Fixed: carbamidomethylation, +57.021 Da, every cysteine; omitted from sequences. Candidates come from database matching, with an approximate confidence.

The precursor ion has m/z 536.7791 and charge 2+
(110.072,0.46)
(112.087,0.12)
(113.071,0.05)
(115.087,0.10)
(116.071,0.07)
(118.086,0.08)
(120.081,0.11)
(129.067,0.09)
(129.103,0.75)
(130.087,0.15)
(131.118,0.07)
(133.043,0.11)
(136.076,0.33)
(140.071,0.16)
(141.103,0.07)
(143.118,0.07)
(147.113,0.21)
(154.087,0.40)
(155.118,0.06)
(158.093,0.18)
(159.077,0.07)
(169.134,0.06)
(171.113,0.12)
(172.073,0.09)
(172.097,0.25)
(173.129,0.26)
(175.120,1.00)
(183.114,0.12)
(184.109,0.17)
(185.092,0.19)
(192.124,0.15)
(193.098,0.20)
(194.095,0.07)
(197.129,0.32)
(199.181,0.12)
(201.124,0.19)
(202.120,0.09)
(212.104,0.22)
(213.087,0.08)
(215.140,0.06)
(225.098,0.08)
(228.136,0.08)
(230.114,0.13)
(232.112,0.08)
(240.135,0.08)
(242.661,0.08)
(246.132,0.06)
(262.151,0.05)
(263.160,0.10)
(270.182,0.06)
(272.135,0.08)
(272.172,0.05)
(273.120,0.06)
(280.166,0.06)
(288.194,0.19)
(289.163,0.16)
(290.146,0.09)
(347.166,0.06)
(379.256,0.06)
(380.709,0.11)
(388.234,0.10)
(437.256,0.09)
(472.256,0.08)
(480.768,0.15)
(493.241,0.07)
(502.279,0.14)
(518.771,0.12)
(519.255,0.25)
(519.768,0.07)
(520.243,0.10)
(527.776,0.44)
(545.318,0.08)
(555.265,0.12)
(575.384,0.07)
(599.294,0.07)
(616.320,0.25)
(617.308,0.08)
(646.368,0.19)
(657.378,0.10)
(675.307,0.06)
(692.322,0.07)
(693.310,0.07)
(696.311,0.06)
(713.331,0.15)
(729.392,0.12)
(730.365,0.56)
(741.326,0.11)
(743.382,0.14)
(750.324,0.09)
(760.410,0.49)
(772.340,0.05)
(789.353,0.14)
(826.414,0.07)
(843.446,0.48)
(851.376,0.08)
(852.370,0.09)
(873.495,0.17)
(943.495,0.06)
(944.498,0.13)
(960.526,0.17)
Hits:
1. QTLNNNVNR | 99%
Theoretical neutral mass: 1071.5421 Da; Precursor mass error: +1.4 ppm; Bond coverage: 8 of 8; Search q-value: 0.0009; Organism: Homo sapiens; Observed mass: 1071.544 Da; Specificity: one end was not made by the enzyme; Order not shown by the fragments: none
Ions assigned: y1 175.120, y2 289.163, y3 388.234, y4 502.279, y5 616.320, y6 730.365, y7 843.446, y8 944.498, b2 230.114, y1-NH3 158.093, y2-NH3 272.135, y5-NH3 599.294, y6-NH3 713.331, y7-NH3 826.414, b2-H2O 212.104, b2-NH3 213.087, a2 202.120, parent-H2O++ 527.776, Imm-R-NH3 112.087

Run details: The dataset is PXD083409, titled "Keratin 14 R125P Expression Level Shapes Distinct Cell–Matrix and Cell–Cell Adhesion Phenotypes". The sample comes from Homo sapiens. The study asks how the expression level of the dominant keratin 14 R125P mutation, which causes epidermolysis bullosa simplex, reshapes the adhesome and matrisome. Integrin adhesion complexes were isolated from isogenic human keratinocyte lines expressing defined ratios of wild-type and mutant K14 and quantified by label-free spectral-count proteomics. Sample conditions: material: integrin adhesion complexes from keratinocytes; time: 72 h culture; extract: DTBP-crosslinked integrin adhesion complex isolation, in-gel trypsin digestion. The enzyme used for digestion was trypsin. Measurements were performed with Q Exactive HF as the instrument.